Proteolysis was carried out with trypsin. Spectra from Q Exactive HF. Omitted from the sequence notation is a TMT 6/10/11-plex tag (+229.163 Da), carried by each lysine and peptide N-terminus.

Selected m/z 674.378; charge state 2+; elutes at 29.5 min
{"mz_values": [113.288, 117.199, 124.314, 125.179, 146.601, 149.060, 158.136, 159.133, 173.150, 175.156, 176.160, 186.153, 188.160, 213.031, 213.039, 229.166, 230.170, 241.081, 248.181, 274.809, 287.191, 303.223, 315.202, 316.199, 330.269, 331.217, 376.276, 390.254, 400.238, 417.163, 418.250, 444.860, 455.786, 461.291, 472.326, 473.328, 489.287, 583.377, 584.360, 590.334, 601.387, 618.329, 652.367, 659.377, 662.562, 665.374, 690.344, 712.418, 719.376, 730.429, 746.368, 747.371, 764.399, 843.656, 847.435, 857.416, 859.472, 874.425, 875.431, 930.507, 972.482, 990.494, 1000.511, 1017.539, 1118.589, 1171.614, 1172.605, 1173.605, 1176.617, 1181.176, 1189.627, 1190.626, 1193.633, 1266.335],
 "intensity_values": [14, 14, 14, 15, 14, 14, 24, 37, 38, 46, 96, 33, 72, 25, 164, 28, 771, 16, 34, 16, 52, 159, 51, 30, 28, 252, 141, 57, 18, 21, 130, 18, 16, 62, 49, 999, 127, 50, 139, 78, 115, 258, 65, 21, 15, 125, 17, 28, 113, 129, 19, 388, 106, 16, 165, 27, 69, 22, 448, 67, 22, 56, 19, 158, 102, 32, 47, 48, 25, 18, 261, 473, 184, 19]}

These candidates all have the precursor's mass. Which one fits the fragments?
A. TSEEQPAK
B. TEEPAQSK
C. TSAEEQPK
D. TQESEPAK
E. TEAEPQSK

It is C, TSAEEQPK. The b and y ion matches total 6 for A, 4 for B, 14 for C, 4 for D and 4 for E.

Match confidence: 0.99
Fragment matches: 230.170 [intact tag] | 303.223 [a1] | 331.217 [b1] | 376.276 [y1] | 390.254 [a2] | 400.238 [b2-18] | 417.163 [int SAEE] | 418.250 [b2] | 461.291 [a3] | 473.328 [y2] | 489.287 [b3] | 583.377 [y3-18] | 584.360 [y3-17] | 590.334 [a4] | 601.387 [y3] | 618.329 [b4] | 665.374 [p-18(2+)] | 712.418 [y4-18] | 719.376 [a5] | 730.429 [y4] | 747.371 [b5] | 847.435 [a6] | 857.416 [b6-18] | 859.472 [y5] | 875.431 [b6] | 930.507 [y6] | 972.482 [b7] | 1000.511 [y7-17] | 1017.539 [y7]